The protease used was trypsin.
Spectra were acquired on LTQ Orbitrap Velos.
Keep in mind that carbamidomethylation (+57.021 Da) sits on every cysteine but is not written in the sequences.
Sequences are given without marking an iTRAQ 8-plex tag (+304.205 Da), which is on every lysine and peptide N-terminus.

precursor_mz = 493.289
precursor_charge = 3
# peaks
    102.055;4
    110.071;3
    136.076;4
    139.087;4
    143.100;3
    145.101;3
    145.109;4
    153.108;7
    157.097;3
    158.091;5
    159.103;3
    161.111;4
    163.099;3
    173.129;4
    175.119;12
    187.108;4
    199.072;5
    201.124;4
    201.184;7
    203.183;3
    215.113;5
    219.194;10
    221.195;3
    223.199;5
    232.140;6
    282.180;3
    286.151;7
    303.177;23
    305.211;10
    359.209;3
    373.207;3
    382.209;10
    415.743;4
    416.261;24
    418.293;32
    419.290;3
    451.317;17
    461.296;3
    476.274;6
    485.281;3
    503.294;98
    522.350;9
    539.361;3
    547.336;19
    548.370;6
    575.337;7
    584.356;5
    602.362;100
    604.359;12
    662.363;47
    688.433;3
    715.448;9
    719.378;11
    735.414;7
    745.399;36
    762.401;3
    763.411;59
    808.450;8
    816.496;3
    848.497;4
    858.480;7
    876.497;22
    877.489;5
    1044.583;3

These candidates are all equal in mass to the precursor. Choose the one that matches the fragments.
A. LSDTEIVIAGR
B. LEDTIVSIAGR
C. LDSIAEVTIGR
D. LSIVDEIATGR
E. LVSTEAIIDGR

Best fit: B

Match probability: 99%
Peak assignments: 102.06 is E immonium, 158.09 is y1-NH3, 173.13 is int(SI-CO), 175.12 is y1, 187.11 is int(VS), 201.12 is int(SI), 215.11 is y2-NH3, 232.14 is y2, 286.15 is y3-NH3, 303.18 is y3, 305.21 is cleaved tag, 416.26 is y4, 418.29 is b1, 485.28 is y5-H2O, 503.29 is y5, 547.34 is b2, 584.36 is y6-H2O, 602.36 is y6, 662.36 is b3, 715.45 is y7, 735.41 is a4, 745.40 is b4-H2O, 763.41 is b4, 816.50 is y8, 848.50 is a5, 858.48 is b5-H2O, 876.50 is b5, 1044.58 is b7-H2O